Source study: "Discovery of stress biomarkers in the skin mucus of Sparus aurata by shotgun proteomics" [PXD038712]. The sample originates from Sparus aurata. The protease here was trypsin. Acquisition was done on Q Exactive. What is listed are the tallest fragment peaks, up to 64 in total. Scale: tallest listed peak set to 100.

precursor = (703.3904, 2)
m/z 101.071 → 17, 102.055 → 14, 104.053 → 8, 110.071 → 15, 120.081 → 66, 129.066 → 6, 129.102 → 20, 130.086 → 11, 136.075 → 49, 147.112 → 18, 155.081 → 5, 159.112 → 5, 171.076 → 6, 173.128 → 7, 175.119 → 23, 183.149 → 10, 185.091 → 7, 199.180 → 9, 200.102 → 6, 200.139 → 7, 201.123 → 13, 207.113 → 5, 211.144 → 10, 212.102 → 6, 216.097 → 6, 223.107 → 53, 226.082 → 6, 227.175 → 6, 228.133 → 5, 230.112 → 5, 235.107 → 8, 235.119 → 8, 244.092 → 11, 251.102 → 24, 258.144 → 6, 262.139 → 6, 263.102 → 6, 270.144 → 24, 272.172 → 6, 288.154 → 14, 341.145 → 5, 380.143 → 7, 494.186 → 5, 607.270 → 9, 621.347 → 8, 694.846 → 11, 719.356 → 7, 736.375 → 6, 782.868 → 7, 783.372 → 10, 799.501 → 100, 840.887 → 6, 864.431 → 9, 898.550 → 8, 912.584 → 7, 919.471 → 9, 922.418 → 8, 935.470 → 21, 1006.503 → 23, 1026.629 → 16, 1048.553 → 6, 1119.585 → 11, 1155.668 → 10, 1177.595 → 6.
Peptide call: SYENLPTVLLTR
P(correct): 90%
Elemental formula: C63H104N16O20
Calculated mass: 1404.7613 Da
Precursor error: +3.5 ppm
Explained intensity: 37%
Bonds covered: 5 of 11
From protein: Tubulin-specific chaperone E (tbce, A0A671VGP7)
Protein's organism: Sparus aurata
Neutral mass: 1404.766 Da
Order taken from the database: S1-Y2, P6-T11
Peak identities:
- imm. E, 102.055
- imm. Y, 136.075
- y1+, 175.119
- a2+, 223.107
- b2+, 251.102
- b3+, 380.143
- b4+, 494.186
- b5+, 607.270
- y7+, 799.501
- y8+, 912.584
- y9+, 1026.629
- y10+, 1155.668